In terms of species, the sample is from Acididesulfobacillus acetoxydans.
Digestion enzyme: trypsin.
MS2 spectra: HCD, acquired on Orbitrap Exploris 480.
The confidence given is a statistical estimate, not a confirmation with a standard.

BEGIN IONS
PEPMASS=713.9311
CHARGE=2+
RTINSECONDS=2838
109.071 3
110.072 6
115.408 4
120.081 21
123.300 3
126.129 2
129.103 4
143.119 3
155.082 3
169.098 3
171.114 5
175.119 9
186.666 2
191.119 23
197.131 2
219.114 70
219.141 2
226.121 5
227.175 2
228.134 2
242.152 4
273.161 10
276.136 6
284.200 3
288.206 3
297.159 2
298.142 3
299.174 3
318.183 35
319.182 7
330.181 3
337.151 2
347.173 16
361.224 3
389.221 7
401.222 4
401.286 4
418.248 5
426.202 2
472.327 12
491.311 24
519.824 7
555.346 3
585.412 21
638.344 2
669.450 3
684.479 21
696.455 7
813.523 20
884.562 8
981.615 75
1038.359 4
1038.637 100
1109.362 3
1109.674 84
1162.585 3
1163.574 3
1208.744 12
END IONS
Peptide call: FAVAGPAEVLALLR
How sure: very high, 99%
Mods: none; Elemental formula: C67H111N17O17; Monoisotopic mass: 1425.8344 Da; Intensity explained: 84%; Bonds covered: 12 of 13; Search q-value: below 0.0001; From protein: Alpha,alpha-trehalose-phosphate synthase [UDP-forming] A (DEACI_1038, A0A8S0Y270); Residues: 729-742; Taxon: Acididesulfobacillus acetoxydans; Observed mass: 1425.848 Da
Peak labels: [(1038.64, "y10+"), (1109.67, "y11+"), (981.62, "y9+"), (219.11, "b2+"), (318.18, "b3+"), (491.31, "y9++"), (191.12, "a2+"), (684.48, "y6+"), (120.08, "imm. F"), (585.41, "y5+"), (813.52, "y7+"), (1208.74, "y12+"), (472.33, "y4+"), (175.12, "y1+"), (884.56, "y8+"), (389.22, "b4+"), (519.82, "y10++"), (171.11, "int. AV"), (226.12, "int. AGP"), (242.15, "int. AVA"), (401.29, "y3+"), (288.21, "y2+"), (169.10, "int. PA"), (299.17, "int. AVAG"), (361.22, "a4+"), (555.35, "y11++"), (143.12, "int. AV-CO"), (155.08, "int. GP"), (298.14, "int. PAE"), (284.20, "int. VLA"), (297.16, "int. AGPA"), (227.18, "int. LL"), (228.13, "int. VAG")]